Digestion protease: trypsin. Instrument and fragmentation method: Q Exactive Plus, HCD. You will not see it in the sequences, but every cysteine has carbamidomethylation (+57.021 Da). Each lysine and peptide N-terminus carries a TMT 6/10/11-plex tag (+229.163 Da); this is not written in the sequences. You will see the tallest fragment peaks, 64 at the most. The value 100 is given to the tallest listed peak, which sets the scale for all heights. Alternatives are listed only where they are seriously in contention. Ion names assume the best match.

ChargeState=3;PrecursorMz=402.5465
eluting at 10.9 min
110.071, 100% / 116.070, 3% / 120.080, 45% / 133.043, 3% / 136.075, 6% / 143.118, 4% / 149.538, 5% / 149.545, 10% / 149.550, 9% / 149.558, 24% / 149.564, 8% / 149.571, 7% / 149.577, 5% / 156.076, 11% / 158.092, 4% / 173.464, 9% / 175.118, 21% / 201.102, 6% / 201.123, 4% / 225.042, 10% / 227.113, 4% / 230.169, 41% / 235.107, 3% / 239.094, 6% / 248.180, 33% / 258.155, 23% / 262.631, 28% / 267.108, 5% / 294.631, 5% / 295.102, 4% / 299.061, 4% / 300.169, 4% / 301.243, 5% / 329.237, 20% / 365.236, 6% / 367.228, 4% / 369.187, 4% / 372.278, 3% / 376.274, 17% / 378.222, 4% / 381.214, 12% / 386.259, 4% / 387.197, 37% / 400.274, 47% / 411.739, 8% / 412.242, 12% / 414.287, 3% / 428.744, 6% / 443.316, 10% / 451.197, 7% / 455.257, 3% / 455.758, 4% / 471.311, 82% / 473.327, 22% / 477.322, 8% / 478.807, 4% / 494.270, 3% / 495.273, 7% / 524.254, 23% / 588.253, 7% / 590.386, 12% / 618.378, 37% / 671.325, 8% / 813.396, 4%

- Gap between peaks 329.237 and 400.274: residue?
  For a gap of 71.037, the match is alanine (A), with residue mass 71.037.

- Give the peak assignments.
  110.071 -> imm. H, 471.311 -> b3, 400.274 -> b2, 120.080 -> imm. F, 230.169 -> whole tag, 618.378 -> b4, 387.197 -> y3-CH4SO, 262.631 -> y4-CH4SO^2, 524.254 -> y4-CH4SO, 258.155 -> y2-CH4SO, 175.118 -> y1, 329.237 -> b1, 381.214 -> precursor-CH4SO^3, 590.386 -> a4, 443.316 -> a3, 671.325 -> y5-CH4SO, 451.197 -> y3, 588.253 -> y4, 267.108 -> internal-HE, 301.243 -> a1, 294.631 -> y4^2, 813.396 -> y7-CH4SO, 158.092 -> y1-NH3, 378.222 -> b5^2, 372.278 -> a2

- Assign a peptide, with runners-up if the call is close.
  VAAFHEM[Oxidation]R
Certainty: 0.98
Lower-ranked matches: n/a

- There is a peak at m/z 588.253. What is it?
  Identity of m/z 588.253: y4 - the last 4 residues (HEMR), charge 1+.

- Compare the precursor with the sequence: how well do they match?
  Theory gives m/z 402.5481; the error is then -4.1 ppm.